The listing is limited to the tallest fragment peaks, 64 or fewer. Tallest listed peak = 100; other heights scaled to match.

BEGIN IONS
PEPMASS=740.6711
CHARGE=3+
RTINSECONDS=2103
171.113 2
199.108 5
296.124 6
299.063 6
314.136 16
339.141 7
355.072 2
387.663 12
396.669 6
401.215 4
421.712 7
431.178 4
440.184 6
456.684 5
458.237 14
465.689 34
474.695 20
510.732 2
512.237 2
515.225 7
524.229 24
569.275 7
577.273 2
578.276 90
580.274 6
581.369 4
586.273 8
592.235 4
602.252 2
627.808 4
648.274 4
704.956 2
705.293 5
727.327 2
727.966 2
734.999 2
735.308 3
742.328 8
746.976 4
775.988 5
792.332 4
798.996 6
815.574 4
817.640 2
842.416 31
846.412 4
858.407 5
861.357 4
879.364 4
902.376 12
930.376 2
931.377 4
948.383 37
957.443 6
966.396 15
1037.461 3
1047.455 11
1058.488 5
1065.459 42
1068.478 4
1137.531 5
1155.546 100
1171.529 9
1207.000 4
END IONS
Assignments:
mz,ion
1155.546,y10
578.276,y10++
1065.459,b11
948.383,b10-H2O
842.416,y7
524.229,b11-H2O++
474.695,b10-H2O++
314.136,PTD internal
966.396,b10
458.237,y4
387.663,b8-H2O++
1047.455,b11-H2O
339.141,b3
569.275,y10-H2O++
421.712,y7++
296.124,PTD-H2O internal
957.443,y8
396.669,b8++
440.184,b9++
199.108,PT internal
1137.531,y10-H2O
1058.488,y9
431.178,b9-H2O++
648.274,b6
861.357,b9-H2O
792.332,b8
627.808,y11++
879.364,b9
401.215,y3
735.308,b7
1037.461,a11
171.113,PT-CO internal
734.999,prec-NH3+++
512.237,PTDPT internal
Peptide: HSNPPDSGSSVPTDPTWGPER
P(correct): 0.99
Other contenders: nothing close
Molecular formula: C94H138N28O35 | Calculated mass: 2218.9879 Da | Bond coverage: 12 of 20 | Protein match: Sal-like protein 2 (SALL2, Q9Y467) | Protein positions: 96-116 | Neutral mass: 2218.991 Da

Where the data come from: The sample derives from Homo sapiens. Note that fragmentation was by HCD.